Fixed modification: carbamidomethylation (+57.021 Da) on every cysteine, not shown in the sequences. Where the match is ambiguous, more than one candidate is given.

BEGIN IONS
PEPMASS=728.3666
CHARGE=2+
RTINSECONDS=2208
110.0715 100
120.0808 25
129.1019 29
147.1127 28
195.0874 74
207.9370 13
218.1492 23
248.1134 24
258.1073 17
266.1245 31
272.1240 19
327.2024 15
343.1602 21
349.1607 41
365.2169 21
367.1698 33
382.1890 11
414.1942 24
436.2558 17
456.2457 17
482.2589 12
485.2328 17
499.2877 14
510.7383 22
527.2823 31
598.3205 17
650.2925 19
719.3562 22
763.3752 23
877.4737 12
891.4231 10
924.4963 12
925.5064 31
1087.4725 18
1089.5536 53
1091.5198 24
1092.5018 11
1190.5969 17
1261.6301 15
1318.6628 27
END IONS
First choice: HGATPDALQEAFAK
P(correct): 99%
Modified residues: none
Monoisotopic mass: 1454.7154 Da
Precursor error: +2.2 ppm
Explained intensity: 73%
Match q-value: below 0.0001
Source protein: Chaperone protein ClpB (clpB, A0A9R0P8C6)
Protein positions: 130-143
Protein's organism: Amycolatopsis mediterranei
Observed mass: 1454.719 Da
Residues the ladder does not order: P5-D6
Peak identities:
  110.0715 imm H
  195.0874 b(2)+
  1089.5536 y(10)+
  349.1607 b(4)-H2O+
  367.1698 b(4)+
  266.1245 b(3)+
  129.1019 y(1)-H2O+
  147.1127 y(1)+
  1318.6628 y(13)+
  120.0808 imm F
  248.1134 b(3)-H2O+
  1091.5198 b(11)+
  218.1492 y(2)+
  763.3752 b(8)+
  510.7383 b(10)++
  719.3562 prec-H2O++
  365.2169 y(3)+
  650.2925 b(7)+
  436.2558 y(4)+
  258.1073 int. QE
  1190.5969 y(11)+
  1261.6301 y(12)+
  877.4737 y(8)+
  382.1890 b(8)++
  891.4231 b(9)+

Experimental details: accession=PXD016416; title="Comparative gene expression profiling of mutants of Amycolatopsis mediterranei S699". The biological material was derived from Amycolatopsis mediterranei S699. Sample details: material: cells. The proteins were cleaved with trypsin. Mass spectrometer: Q Exactive.